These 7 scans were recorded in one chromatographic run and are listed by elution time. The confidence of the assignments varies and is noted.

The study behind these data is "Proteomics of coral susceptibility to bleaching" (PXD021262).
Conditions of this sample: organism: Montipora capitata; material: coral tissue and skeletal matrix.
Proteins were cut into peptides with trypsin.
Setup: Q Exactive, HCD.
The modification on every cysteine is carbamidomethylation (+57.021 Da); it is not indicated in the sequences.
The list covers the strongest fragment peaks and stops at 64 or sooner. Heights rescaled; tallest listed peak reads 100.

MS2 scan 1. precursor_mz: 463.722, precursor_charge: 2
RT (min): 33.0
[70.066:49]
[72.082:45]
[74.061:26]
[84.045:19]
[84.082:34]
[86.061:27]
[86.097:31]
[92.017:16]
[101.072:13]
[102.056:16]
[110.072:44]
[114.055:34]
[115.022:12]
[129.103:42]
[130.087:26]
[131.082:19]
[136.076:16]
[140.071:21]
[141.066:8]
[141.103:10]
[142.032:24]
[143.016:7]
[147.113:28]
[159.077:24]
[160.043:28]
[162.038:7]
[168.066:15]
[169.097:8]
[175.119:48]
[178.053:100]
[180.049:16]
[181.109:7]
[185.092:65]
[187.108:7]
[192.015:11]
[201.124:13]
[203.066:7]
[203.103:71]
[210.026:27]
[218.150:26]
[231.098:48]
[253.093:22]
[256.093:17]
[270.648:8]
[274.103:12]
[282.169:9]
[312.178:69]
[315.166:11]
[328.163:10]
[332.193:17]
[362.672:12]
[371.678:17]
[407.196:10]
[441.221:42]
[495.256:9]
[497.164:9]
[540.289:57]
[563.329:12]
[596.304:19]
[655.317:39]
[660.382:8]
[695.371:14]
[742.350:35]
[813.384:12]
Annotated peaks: no assignments
Match: not identified

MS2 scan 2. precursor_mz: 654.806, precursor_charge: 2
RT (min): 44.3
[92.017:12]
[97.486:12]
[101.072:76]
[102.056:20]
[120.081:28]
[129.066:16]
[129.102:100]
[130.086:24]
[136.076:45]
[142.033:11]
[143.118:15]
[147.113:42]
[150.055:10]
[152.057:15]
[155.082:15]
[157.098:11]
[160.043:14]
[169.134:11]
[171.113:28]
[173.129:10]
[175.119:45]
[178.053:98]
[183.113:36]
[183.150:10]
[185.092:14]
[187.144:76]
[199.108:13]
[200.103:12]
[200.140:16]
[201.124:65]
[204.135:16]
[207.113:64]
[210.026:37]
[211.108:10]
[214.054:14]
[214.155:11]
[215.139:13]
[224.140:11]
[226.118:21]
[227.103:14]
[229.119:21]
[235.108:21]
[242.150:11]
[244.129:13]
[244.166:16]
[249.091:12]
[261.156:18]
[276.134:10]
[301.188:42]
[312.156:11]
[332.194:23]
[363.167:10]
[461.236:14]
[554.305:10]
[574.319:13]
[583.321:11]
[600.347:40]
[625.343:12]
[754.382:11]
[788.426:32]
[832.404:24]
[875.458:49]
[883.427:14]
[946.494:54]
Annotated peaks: {"147.113": "y1", "261.156": "y2", "332.194": "y3", "461.236": "y4", "574.319": "y5", "832.404": "y7", "229.119": "b2", "129.102": "y1-H2O", "130.086": "y1-NH3", "244.129": "y2-NH3", "211.108": "b2-H2O", "312.156": "b3-H2O", "102.056": "a1", "201.124": "a2"}
Match: EVTM(ox)EELEANK
Confidence: 98%
Molecular formula: C53H89N13O23S

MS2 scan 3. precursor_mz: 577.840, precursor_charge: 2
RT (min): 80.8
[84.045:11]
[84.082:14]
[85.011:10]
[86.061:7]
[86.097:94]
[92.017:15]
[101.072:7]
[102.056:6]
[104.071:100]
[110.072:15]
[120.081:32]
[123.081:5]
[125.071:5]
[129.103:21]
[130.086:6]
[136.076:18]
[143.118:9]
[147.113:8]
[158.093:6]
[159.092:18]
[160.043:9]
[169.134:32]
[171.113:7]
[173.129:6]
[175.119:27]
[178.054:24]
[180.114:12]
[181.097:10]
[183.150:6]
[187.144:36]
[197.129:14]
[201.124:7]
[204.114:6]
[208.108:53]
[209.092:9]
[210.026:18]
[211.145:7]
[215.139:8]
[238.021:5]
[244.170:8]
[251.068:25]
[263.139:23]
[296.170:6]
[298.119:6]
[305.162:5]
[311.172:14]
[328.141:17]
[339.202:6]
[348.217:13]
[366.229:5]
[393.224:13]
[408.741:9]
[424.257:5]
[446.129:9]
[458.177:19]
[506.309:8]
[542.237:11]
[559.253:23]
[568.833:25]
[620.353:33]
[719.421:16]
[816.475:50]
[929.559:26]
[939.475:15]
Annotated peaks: {"175.119": "y1", "393.224": "y3", "506.309": "y4", "620.353": "y5", "719.421": "y6", "816.475": "y7", "408.741": "y7 2+", "929.559": "y8", "339.202": "b3", "158.093": "y1-NH3", "305.162": "y2-NH3", "208.108": "b2-H2O", "209.092": "b2-NH3", "101.072": "a1", "568.833": "p-H2O 2+", "311.172": "int(PVN)", "424.257": "int(LPVN)", "84.045": "imm. Q-NH3", "86.097": "imm. L/I", "120.081": "imm. F"}
Match: QPLPVNIAFR
Confidence: 99%
Molecular formula: C54H87N15O13

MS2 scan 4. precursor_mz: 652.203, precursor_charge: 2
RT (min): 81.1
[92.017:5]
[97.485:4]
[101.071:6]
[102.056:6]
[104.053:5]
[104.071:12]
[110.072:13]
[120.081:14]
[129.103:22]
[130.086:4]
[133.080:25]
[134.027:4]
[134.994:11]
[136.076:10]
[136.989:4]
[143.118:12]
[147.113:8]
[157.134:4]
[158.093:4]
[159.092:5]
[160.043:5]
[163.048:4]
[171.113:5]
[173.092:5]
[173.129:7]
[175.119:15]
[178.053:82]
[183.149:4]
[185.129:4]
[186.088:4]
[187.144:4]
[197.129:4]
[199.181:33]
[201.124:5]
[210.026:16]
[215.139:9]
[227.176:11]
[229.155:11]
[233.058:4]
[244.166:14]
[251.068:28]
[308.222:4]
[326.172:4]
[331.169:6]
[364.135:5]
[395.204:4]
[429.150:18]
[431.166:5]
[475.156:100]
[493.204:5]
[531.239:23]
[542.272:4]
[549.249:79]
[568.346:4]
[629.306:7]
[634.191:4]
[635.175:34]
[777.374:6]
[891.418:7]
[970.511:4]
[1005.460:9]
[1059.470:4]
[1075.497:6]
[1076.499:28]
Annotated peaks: no assignments
Match: unidentified

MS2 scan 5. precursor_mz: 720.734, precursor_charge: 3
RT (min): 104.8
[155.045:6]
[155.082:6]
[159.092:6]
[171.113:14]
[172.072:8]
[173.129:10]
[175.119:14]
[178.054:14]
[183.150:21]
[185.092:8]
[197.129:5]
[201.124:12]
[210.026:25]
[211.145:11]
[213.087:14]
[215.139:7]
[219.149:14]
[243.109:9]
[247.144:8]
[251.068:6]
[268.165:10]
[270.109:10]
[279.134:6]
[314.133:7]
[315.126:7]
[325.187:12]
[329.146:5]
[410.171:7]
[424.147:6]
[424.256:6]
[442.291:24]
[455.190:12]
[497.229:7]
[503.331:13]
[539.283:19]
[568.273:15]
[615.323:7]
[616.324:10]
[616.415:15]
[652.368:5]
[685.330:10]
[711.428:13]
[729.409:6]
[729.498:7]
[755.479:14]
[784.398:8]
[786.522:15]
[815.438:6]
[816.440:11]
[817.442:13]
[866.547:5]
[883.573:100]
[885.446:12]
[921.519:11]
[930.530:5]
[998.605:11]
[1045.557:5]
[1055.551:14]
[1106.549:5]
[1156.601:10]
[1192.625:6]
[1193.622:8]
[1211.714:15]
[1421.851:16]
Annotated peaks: no assignments
Match: no reliable match

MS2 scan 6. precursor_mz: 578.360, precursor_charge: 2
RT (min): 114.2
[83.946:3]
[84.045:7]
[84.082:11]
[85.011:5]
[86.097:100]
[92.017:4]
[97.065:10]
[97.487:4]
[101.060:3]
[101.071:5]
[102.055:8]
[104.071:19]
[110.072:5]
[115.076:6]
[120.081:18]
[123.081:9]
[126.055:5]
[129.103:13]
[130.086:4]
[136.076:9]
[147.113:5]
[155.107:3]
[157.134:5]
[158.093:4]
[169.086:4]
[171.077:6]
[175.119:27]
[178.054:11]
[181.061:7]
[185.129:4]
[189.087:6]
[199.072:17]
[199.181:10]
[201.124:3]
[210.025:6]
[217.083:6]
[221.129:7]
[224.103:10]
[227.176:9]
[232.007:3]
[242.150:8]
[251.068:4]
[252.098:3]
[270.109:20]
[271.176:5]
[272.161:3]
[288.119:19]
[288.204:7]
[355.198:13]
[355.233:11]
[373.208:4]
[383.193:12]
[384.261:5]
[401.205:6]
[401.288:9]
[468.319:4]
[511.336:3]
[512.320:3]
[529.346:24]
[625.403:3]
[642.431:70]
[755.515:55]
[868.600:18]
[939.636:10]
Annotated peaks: {"175.119": "y1", "288.204": "y2", "401.288": "y3", "529.346": "y4", "642.431": "y5", "755.515": "y6", "868.600": "y7", "288.119": "b3", "401.205": "b4", "158.093": "y1-NH3", "271.176": "y2-NH3", "384.261": "y3-NH3", "511.336": "y4-H2O", "512.320": "y4-NH3", "625.403": "y5-NH3", "270.109": "b3-H2O", "383.193": "b4-H2O", "373.208": "a4", "199.181": "int(LI-CO)", "227.176": "int(LI)", "242.150": "int(LQ)", "355.233": "int(ILQ)", "468.319": "int(LILQ)", "84.045": "imm. Q-NH3", "86.097": "imm. L/I", "101.071": "imm. Q"}
Match: DATLILQLLR
Confidence: 65%
Runners-up: DTALILQLLR [35%]
The order of two neighbouring residues is in doubt.

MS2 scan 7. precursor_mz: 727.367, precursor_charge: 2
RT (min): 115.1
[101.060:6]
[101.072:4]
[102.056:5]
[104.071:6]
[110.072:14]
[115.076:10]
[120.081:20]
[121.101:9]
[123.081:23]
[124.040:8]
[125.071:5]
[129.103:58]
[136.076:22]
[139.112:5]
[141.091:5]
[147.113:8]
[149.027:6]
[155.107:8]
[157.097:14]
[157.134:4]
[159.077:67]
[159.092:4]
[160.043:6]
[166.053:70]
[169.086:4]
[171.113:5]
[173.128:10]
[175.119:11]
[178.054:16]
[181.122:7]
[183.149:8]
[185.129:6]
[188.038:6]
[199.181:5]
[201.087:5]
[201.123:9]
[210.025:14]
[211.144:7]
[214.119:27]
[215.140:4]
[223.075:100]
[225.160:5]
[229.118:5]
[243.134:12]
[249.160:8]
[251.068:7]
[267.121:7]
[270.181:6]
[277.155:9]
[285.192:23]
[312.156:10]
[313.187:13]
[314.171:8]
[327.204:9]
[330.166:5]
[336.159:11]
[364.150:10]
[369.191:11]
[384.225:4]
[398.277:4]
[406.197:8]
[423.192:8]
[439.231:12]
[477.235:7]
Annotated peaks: {"166.053": "y1", "223.075": "y2", "336.159": "y3", "423.192": "y4", "157.097": "b2", "327.204": "b4", "159.077": "y2-CH4SO", "129.103": "a2", "270.181": "int(VAV)", "312.156": "int(LES-H2O)", "330.166": "int(LES)", "406.197": "int(YLE)", "102.056": "imm. E", "136.076": "imm. Y"}
Match: GVAVIADYLESLGM(ox)
Confidence: 60%
Runners-up: anything else [40%]